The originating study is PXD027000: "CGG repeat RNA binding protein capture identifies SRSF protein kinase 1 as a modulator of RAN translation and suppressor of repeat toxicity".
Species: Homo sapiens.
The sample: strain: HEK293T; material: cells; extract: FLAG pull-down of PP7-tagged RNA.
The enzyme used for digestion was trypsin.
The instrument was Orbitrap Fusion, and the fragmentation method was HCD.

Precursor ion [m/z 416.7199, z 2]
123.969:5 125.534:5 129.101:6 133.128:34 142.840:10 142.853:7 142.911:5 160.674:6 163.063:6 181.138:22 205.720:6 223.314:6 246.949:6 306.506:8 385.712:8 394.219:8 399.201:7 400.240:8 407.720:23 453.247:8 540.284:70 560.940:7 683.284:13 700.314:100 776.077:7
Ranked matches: {"K[+4.0251]C[+57.0215]SASNR[+6.0201]": "confident, 99%"}
Modifications: a SILAC label on K1, carbamidomethylation on C2 and a heavy SILAC label on R7
Elemental formula: C24[13C]6H51[2H]4N13O12S
Calculated mass: 831.4266 Da
Error: -1.6 ppm
Share of listed intensity explained: 60%
Cleavages seen: 4 of 6
Observed mass: 831.425 Da
Order not fixed by the main ion series: A4-N6
Labelled peaks: 181.14 -> y1 | 453.25 -> y4 | 540.28 -> y5 | 700.31 -> y6 | 683.28 -> y6-NH3 | 407.72 -> precursor-H2O(2+)